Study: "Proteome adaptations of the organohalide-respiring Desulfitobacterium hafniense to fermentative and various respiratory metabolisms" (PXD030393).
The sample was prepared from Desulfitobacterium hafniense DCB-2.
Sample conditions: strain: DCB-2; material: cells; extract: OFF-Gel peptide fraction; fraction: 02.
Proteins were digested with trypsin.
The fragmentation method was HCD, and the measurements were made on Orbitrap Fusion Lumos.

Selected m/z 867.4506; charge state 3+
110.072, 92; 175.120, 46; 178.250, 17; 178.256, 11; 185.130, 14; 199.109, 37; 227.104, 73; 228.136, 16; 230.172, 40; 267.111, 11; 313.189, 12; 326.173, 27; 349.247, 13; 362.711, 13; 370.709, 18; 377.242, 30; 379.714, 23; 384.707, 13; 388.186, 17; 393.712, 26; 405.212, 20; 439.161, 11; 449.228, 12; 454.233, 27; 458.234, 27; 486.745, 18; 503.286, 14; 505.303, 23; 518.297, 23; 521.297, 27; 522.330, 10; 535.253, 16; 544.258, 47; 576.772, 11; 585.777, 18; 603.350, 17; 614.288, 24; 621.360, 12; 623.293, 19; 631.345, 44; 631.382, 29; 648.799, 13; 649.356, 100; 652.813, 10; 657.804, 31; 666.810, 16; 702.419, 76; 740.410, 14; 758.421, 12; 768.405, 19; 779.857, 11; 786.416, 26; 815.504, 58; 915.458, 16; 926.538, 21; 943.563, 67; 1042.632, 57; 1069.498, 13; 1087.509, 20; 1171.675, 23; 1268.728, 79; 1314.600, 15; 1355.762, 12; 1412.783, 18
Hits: none found
Observed mass: 2599.330 Da